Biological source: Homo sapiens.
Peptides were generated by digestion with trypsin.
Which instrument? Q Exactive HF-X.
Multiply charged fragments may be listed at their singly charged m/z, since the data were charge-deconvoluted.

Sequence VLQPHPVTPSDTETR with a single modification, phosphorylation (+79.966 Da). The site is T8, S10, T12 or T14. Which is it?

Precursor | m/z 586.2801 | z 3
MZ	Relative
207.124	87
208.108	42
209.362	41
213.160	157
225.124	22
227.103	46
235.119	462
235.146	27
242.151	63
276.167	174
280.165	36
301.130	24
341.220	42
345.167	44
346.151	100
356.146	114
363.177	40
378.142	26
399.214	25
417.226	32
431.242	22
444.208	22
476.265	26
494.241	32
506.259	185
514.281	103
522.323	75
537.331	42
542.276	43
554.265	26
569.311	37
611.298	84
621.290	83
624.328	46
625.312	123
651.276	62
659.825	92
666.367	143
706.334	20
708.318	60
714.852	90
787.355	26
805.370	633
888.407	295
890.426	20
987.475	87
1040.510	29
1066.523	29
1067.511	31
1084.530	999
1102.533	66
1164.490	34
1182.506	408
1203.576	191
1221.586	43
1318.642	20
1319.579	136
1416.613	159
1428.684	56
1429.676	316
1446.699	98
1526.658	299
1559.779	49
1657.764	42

Supporting ion data: y6 at 708.318 and y7 at 805.370. Fit: T8, not S10. Placement on T8 fits y4 at 506.259, y5 at 621.290 and y7 at 805.370; placement on T12 does not. y2 at 276.167, y4 at 506.259 and y7 at 805.370 can be matched with the modification on T8, but not with it on T14. The modification resides on T8; written in full, VLQPHPVT(ph)PSDTETR.

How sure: 99%
Annotation:
- internal PH-CO, 207.124
- b2, 213.160
- internal PH, 235.119
- internal LQ, 242.151
- y2, 276.167
- b3, 341.220
- y6-NH3++, 346.151
- internal QPH, 363.177
- internal PVT(ph), 378.142
- internal PHPV, 431.242
- internal LQPH, 476.265
- y9-H3PO4++, 494.241
- y4, 506.259
- y11-H3PO4++, 611.298
- y5, 621.290
- y11-H2O++, 651.276
- y12-H3PO4++, 659.825
- y6, 708.318
- y7-H2O, 787.355
- y7, 805.370
- y8-H3PO4, 888.407
- y9-H3PO4, 987.475
- y10-H3PO4, 1084.530
- y10-H2O, 1164.490
- y10, 1182.506
- y11-H3PO4, 1221.586
- y12-H3PO4, 1318.642
- y11, 1319.579
- y12, 1416.613
- y13-H3PO4, 1446.699
- y13-H2O, 1526.658
- y14-H3PO4, 1559.779
- y14, 1657.764